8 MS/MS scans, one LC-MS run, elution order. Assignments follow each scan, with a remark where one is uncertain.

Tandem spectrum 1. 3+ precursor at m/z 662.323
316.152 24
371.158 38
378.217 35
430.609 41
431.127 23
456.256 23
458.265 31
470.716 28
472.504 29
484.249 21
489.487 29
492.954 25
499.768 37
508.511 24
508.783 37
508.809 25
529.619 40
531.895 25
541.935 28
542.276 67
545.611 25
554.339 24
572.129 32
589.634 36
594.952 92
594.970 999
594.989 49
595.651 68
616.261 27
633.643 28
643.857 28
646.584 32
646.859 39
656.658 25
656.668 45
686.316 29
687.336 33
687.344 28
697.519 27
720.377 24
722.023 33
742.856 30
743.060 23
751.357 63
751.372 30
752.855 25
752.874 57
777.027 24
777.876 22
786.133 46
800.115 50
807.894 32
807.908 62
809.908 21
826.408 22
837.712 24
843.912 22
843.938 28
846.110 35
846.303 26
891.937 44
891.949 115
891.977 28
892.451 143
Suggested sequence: SDPALQDAGDTSKKEYFI, probability 0.60
Peak identities:
316.152 24 unassigned
371.158 38 b4
378.217 35 unassigned
430.609 41 unassigned
431.127 23 unassigned
456.256 23 unassigned
458.265 31 unassigned
470.716 28 unassigned
472.504 29 unassigned
484.249 21 b5
489.487 29 unassigned
492.954 25 unassigned
499.768 37 y8-NH3^2+
508.511 24 unassigned
508.783 37 unassigned
508.809 25 unassigned
529.619 40 unassigned
531.895 25 unassigned
541.935 28 unassigned
542.276 67 unassigned
545.611 25 unassigned
554.339 24 unassigned
572.129 32 unassigned
589.634 36 unassigned
594.952 92 unassigned
594.970 999 y16^3+
594.989 49 unassigned
595.651 68 unassigned
616.261 27 unassigned
633.643 28 unassigned
643.857 28 unassigned
646.584 32 unassigned
646.859 39 unassigned
656.658 25 precursor-NH3^3+
656.668 45 unassigned
686.316 29 unassigned
687.336 33 y12^2+
687.344 28 unassigned
697.519 27 unassigned
720.377 24 unassigned
722.023 33 unassigned
742.856 30 y13-NH3^2+
743.060 23 unassigned
751.357 63 y13^2+
751.372 30 unassigned
752.855 25 unassigned
752.874 57 unassigned
777.027 24 unassigned
777.876 22 unassigned
786.133 46 unassigned
800.115 50 unassigned
807.894 32 unassigned
807.908 62 y14^2+
809.908 21 unassigned
826.408 22 unassigned
837.712 24 unassigned
843.912 22 unassigned
843.938 28 unassigned
846.110 35 unassigned
846.303 26 unassigned
891.937 44 unassigned
891.949 115 y16^2+
891.977 28 unassigned
892.451 143 y16^2+ iso1

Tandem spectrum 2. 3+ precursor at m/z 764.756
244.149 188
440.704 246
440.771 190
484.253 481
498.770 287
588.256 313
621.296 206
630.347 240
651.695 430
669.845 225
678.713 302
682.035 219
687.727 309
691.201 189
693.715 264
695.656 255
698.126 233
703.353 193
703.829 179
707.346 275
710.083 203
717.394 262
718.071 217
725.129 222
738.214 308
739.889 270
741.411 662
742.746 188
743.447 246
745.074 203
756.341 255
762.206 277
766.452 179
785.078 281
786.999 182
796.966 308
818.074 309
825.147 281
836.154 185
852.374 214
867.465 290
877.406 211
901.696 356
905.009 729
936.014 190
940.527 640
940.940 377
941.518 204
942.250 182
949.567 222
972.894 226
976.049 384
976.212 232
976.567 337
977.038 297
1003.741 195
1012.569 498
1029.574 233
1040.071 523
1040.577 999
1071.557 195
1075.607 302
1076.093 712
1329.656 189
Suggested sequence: AAAGAAATDLEVVRGKRSALFFA, probability 0.90
Modifications: none
Bonds covered: 7 of 22
Peak identities:
244.149 188 unassigned
440.704 246 unassigned
440.771 190 unassigned
484.253 481 b7
498.770 287 unassigned
588.256 313 unassigned
621.296 206 unassigned
630.347 240 unassigned
651.695 430 unassigned
669.845 225 unassigned
678.713 302 unassigned
682.035 219 unassigned
687.727 309 unassigned
691.201 189 unassigned
693.715 264 y20^3+
695.656 255 unassigned
698.126 233 unassigned
703.353 193 unassigned
703.829 179 unassigned
707.346 275 unassigned
710.083 203 unassigned
717.394 262 y21^3+
718.071 217 unassigned
725.129 222 unassigned
738.214 308 unassigned
739.889 270 unassigned
741.411 662 b16^2+
742.746 188 unassigned
743.447 246 unassigned
745.074 203 unassigned
756.341 255 unassigned
762.206 277 unassigned
766.452 179 unassigned
785.078 281 unassigned
786.999 182 unassigned
796.966 308 y14^2+
818.074 309 unassigned
825.147 281 unassigned
836.154 185 unassigned
852.374 214 unassigned
867.465 290 unassigned
877.406 211 unassigned
901.696 356 unassigned
905.009 729 y16^2+
936.014 190 unassigned
940.527 640 y17^2+
940.940 377 unassigned
941.518 204 unassigned
942.250 182 unassigned
949.567 222 unassigned
972.894 226 unassigned
976.049 384 y18^2+
976.212 232 unassigned
976.567 337 unassigned
977.038 297 unassigned
1003.741 195 unassigned
1012.569 498 unassigned
1029.574 233 unassigned
1040.071 523 y20^2+
1040.577 999 y20^2+ iso1
1071.557 195 unassigned
1075.607 302 y21^2+
1076.093 712 unassigned
1329.656 189 unassigned

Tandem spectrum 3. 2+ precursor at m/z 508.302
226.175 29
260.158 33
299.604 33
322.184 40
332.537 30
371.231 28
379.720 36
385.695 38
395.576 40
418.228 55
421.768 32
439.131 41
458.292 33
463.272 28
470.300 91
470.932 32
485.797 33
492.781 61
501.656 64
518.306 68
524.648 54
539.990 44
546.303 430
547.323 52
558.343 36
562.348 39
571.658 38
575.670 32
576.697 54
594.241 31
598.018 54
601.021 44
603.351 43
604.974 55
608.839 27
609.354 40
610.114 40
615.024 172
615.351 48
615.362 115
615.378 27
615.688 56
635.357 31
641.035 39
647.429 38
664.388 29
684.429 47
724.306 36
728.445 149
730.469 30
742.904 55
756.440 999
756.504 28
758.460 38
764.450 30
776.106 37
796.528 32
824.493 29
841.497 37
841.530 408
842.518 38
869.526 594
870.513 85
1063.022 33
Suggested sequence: ERLFPLIQ, probability 0.75
Peak identities:
226.175 29 unassigned
260.158 33 y2
299.604 33 unassigned
322.184 40 b5^2+
332.537 30 unassigned
371.231 28 unassigned
379.720 36 unassigned
385.695 38 unassigned
395.576 40 unassigned
418.228 55 unassigned
421.768 32 unassigned
439.131 41 unassigned
458.292 33 unassigned
463.272 28 unassigned
470.300 91 y4
470.932 32 unassigned
485.797 33 unassigned
492.781 61 unassigned
501.656 64 unassigned
518.306 68 a4
524.648 54 unassigned
539.990 44 unassigned
546.303 430 b4
547.323 52 unassigned
558.343 36 unassigned
562.348 39 unassigned
571.658 38 unassigned
575.670 32 unassigned
576.697 54 unassigned
594.241 31 unassigned
598.018 54 unassigned
601.021 44 unassigned
603.351 43 unassigned
604.974 55 unassigned
608.839 27 unassigned
609.354 40 unassigned
610.114 40 unassigned
615.024 172 unassigned
615.351 48 unassigned
615.362 115 unassigned
615.378 27 unassigned
615.688 56 unassigned
635.357 31 unassigned
641.035 39 unassigned
647.429 38 unassigned
664.388 29 unassigned
684.429 47 unassigned
724.306 36 unassigned
728.445 149 a6
730.469 30 unassigned
742.904 55 unassigned
756.440 999 b6
756.504 28 unassigned
758.460 38 unassigned
764.450 30 unassigned
776.106 37 unassigned
796.528 32 unassigned
824.493 29 unassigned
841.497 37 unassigned
841.530 408 a7
842.518 38 unassigned
869.526 594 b7
870.513 85 unassigned
1063.022 33 unassigned

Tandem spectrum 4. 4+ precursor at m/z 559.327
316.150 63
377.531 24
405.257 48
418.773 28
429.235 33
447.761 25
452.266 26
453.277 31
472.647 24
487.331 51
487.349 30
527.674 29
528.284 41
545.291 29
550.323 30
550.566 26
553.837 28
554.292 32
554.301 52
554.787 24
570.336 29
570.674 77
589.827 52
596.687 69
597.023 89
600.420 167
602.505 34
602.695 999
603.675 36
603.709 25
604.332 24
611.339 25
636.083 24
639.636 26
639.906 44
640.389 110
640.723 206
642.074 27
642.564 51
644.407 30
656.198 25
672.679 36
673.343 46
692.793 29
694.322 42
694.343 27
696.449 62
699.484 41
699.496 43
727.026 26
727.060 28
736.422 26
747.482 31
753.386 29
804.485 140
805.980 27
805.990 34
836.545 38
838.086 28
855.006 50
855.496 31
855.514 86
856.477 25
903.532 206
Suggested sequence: SDIIPTDTIKNTVHVLAKLR, probability 0.99
Modifications: none
Bonds covered: 10 of 19
Peak identities:
316.150 63 b3
377.531 24 unassigned
405.257 48 unassigned
418.773 28 y7^2+
429.235 33 b4
447.761 25 unassigned
452.266 26 unassigned
453.277 31 unassigned
472.647 24 unassigned
487.331 51 y4
487.349 30 unassigned
527.674 29 unassigned
528.284 41 unassigned
545.291 29 unassigned
550.323 30 unassigned
550.566 26 unassigned
553.837 28 unassigned
554.292 32 unassigned
554.301 52 unassigned
554.787 24 unassigned
570.336 29 y15^3+
570.674 77 unassigned
589.827 52 unassigned
596.687 69 unassigned
597.023 89 unassigned
600.420 167 y5
602.505 34 unassigned
602.695 999 y16^3+
603.675 36 unassigned
603.709 25 unassigned
604.332 24 unassigned
611.339 25 unassigned
636.083 24 unassigned
639.636 26 unassigned
639.906 44 y11^2+
640.389 110 y17^3+
640.723 206 y17^3+ iso1
642.074 27 unassigned
642.564 51 unassigned
644.407 30 unassigned
656.198 25 unassigned
672.679 36 unassigned
673.343 46 unassigned
692.793 29 unassigned
694.322 42 unassigned
694.343 27 unassigned
696.449 62 y12^2+
699.484 41 y6
699.496 43 unassigned
727.026 26 unassigned
727.060 28 unassigned
736.422 26 unassigned
747.482 31 unassigned
753.386 29 unassigned
804.485 140 y14^2+
805.980 27 unassigned
805.990 34 unassigned
836.545 38 y7
838.086 28 unassigned
855.006 50 y15^2+
855.496 31 unassigned
855.514 86 y15^2+ iso1
856.477 25 unassigned
903.532 206 y16^2+

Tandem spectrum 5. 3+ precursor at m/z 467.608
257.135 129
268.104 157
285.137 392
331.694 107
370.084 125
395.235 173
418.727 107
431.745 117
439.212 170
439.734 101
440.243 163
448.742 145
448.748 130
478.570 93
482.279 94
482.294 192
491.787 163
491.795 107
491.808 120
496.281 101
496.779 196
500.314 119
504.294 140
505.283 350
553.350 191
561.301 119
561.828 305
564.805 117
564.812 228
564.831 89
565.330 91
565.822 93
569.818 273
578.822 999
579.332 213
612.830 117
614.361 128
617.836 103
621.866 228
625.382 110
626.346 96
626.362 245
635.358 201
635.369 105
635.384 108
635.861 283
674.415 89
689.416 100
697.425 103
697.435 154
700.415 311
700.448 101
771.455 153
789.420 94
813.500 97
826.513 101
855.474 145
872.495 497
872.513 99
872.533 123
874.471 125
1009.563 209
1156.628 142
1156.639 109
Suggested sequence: FHTAPVRSLFLL, probability 0.90
Modifications: none
Bonds covered: 5 of 11
Peak identities:
257.135 129 a2
268.104 157 unassigned
285.137 392 b2
331.694 107 unassigned
370.084 125 unassigned
395.235 173 unassigned
418.727 107 unassigned
431.745 117 unassigned
439.212 170 b4-H2O
439.734 101 b8-H2O^2+
440.243 163 unassigned
448.742 145 b8^2+
448.748 130 unassigned
478.570 93 unassigned
482.279 94 unassigned
482.294 192 unassigned
491.787 163 unassigned
491.795 107 unassigned
491.808 120 unassigned
496.281 101 b9-H2O^2+
496.779 196 unassigned
500.314 119 unassigned
504.294 140 RSLF internal
505.283 350 b9^2+
553.350 191 PVRSL internal
561.301 119 unassigned
561.828 305 unassigned
564.805 117 unassigned
564.812 228 unassigned
564.831 89 unassigned
565.330 91 unassigned
565.822 93 unassigned
569.818 273 b10-H2O^2+
578.822 999 b10^2+
579.332 213 unassigned
612.830 117 unassigned
614.361 128 unassigned
617.836 103 unassigned
621.866 228 unassigned
625.382 110 unassigned
626.346 96 b11-H2O^2+
626.362 245 unassigned
635.358 201 b11^2+
635.369 105 unassigned
635.384 108 unassigned
635.861 283 b11^2+ iso1
674.415 89 unassigned
689.416 100 unassigned
697.425 103 unassigned
697.435 154 unassigned
700.415 311 PVRSLF internal
700.448 101 unassigned
771.455 153 unassigned
789.420 94 unassigned
813.500 97 unassigned
826.513 101 unassigned
855.474 145 unassigned
872.495 497 unassigned
872.513 99 unassigned
872.533 123 unassigned
874.471 125 unassigned
1009.563 209 b9
1156.628 142 b10
1156.639 109 unassigned

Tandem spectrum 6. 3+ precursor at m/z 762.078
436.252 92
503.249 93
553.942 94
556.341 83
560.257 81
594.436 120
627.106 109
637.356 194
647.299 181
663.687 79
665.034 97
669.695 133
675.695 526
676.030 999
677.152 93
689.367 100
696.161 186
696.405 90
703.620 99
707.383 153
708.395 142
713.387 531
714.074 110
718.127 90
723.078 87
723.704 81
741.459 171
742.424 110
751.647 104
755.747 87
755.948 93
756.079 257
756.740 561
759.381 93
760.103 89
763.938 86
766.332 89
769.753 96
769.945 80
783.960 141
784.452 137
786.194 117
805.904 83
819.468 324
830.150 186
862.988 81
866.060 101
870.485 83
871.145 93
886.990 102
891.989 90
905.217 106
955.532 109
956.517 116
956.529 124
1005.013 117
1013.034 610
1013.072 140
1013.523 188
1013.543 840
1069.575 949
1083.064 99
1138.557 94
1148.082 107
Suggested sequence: [+42.0106]-ASATRVIQKLRNWASGQDLQ, probability 0.90
Modifications: acetylation on the N-terminus
Bonds covered: 8 of 19
Peak identities:
436.252 92 unassigned
503.249 93 y4
553.942 94 unassigned
556.341 83 unassigned
560.257 81 y5
594.436 120 unassigned
627.106 109 unassigned
637.356 194 unassigned
647.299 181 y6
663.687 79 unassigned
665.034 97 unassigned
669.695 133 unassigned
675.695 526 unassigned
676.030 999 unassigned
677.152 93 unassigned
689.367 100 unassigned
696.161 186 unassigned
696.405 90 unassigned
703.620 99 unassigned
707.383 153 unassigned
708.395 142 unassigned
713.387 531 unassigned
714.074 110 unassigned
718.127 90 unassigned
723.078 87 unassigned
723.704 81 unassigned
741.459 171 unassigned
742.424 110 unassigned
751.647 104 unassigned
755.747 87 unassigned
755.948 93 unassigned
756.079 257 precursor-H2O^3+
756.740 561 unassigned
759.381 93 unassigned
760.103 89 unassigned
763.938 86 unassigned
766.332 89 unassigned
769.753 96 unassigned
769.945 80 unassigned
783.960 141 b13^2+
784.452 137 unassigned
786.194 117 unassigned
805.904 83 unassigned
819.468 324 b14^2+
830.150 186 unassigned
862.988 81 b15^2+
866.060 101 unassigned
870.485 83 unassigned
871.145 93 unassigned
886.990 102 unassigned
891.989 90 unassigned
905.217 106 unassigned
955.532 109 b17^2+
956.517 116 unassigned
956.529 124 y16^2+
1005.013 117 unassigned
1013.034 610 b18^2+
1013.072 140 unassigned
1013.523 188 unassigned
1013.543 840 b18^2+ iso1
1069.575 949 b19^2+
1083.064 99 unassigned
1138.557 94 unassigned
1148.082 107 unassigned

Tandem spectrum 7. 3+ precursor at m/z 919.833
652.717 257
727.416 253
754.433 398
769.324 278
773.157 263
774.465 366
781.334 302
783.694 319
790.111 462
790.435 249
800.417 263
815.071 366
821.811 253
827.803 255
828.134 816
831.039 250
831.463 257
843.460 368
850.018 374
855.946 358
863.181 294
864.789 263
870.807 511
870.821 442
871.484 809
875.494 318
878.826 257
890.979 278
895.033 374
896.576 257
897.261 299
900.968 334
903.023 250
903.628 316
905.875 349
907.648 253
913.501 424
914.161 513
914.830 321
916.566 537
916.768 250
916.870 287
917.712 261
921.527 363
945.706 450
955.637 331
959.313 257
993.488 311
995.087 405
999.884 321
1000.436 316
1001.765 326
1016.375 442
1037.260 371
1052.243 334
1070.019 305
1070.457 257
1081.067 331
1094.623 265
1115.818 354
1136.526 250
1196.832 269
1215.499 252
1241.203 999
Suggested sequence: AKRVELAKFFQTQIKSLYESIEE, probability 0.60
Peak identities:
652.717 257 unassigned
727.416 253 unassigned
754.433 398 unassigned
769.324 278 y6
773.157 263 unassigned
774.465 366 unassigned
781.334 302 unassigned
783.694 319 unassigned
790.111 462 unassigned
790.435 249 unassigned
800.417 263 unassigned
815.071 366 unassigned
821.811 253 unassigned
827.803 255 unassigned
828.134 816 unassigned
831.039 250 unassigned
831.463 257 unassigned
843.460 368 unassigned
850.018 374 unassigned
855.946 358 unassigned
863.181 294 unassigned
864.789 263 unassigned
870.807 511 unassigned
870.821 442 unassigned
871.484 809 unassigned
875.494 318 unassigned
878.826 257 unassigned
890.979 278 unassigned
895.033 374 b15^2+
896.576 257 b8
897.261 299 unassigned
900.968 334 unassigned
903.023 250 unassigned
903.628 316 unassigned
905.875 349 unassigned
907.648 253 unassigned
913.501 424 unassigned
914.161 513 precursor-NH3^3+
914.830 321 unassigned
916.566 537 unassigned
916.768 250 unassigned
916.870 287 unassigned
917.712 261 unassigned
921.527 363 unassigned
945.706 450 unassigned
955.637 331 unassigned
959.313 257 unassigned
993.488 311 unassigned
995.087 405 b17^2+
999.884 321 unassigned
1000.436 316 unassigned
1001.765 326 unassigned
1016.375 442 unassigned
1037.260 371 unassigned
1052.243 334 unassigned
1070.019 305 unassigned
1070.457 257 unassigned
1081.067 331 unassigned
1094.623 265 unassigned
1115.818 354 unassigned
1136.526 250 unassigned
1196.832 269 unassigned
1215.499 252 unassigned
1241.203 999 b21^2+

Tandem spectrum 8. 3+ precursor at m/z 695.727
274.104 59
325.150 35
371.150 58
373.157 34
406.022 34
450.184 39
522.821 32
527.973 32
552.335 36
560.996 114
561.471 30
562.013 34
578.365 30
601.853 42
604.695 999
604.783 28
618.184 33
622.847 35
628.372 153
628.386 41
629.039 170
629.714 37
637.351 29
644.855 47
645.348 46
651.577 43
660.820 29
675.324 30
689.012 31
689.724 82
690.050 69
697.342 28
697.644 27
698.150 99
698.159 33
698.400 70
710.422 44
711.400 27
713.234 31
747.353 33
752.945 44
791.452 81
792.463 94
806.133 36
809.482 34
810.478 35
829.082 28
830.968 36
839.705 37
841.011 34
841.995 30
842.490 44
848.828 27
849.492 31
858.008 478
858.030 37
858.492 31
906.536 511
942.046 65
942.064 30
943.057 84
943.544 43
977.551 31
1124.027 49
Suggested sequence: SDAPPLTLDGIKDRVLYVL, probability 0.90
Modifications: none
Bonds covered: 6 of 18
Peak identities:
274.104 59 b3
325.150 35 unassigned
371.150 58 b4
373.157 34 unassigned
406.022 34 unassigned
450.184 39 unassigned
522.821 32 unassigned
527.973 32 unassigned
552.335 36 unassigned
560.996 114 unassigned
561.471 30 unassigned
562.013 34 unassigned
578.365 30 unassigned
601.853 42 unassigned
604.695 999 y16^3+
604.783 28 unassigned
618.184 33 unassigned
622.847 35 unassigned
628.372 153 y17^3+
628.386 41 unassigned
629.039 170 unassigned
629.714 37 unassigned
637.351 29 y11-NH3^2+
644.855 47 unassigned
645.348 46 unassigned
651.577 43 unassigned
660.820 29 unassigned
675.324 30 unassigned
689.012 31 unassigned
689.724 82 precursor-H2O^3+
690.050 69 precursor-NH3^3+
697.342 28 unassigned
697.644 27 unassigned
698.150 99 unassigned
698.159 33 unassigned
698.400 70 unassigned
710.422 44 unassigned
711.400 27 unassigned
713.234 31 unassigned
747.353 33 unassigned
752.945 44 y13^2+
791.452 81 unassigned
792.463 94 unassigned
806.133 36 unassigned
809.482 34 y14^2+
810.478 35 unassigned
829.082 28 unassigned
830.968 36 unassigned
839.705 37 unassigned
841.011 34 unassigned
841.995 30 unassigned
842.490 44 unassigned
848.828 27 unassigned
849.492 31 y15-NH3^2+
858.008 478 y15^2+
858.030 37 unassigned
858.492 31 unassigned
906.536 511 y16^2+
942.046 65 y17^2+
942.064 30 unassigned
943.057 84 unassigned
943.544 43 unassigned
977.551 31 b18^2+
1124.027 49 unassigned

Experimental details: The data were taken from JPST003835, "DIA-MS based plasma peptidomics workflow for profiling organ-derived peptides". Organism(s): Mus musculus. Recorded for this sample: material: liver; extract: endogenous peptide extract. The workflow contained no protease digestion step. Data were collected on timsTOF HT.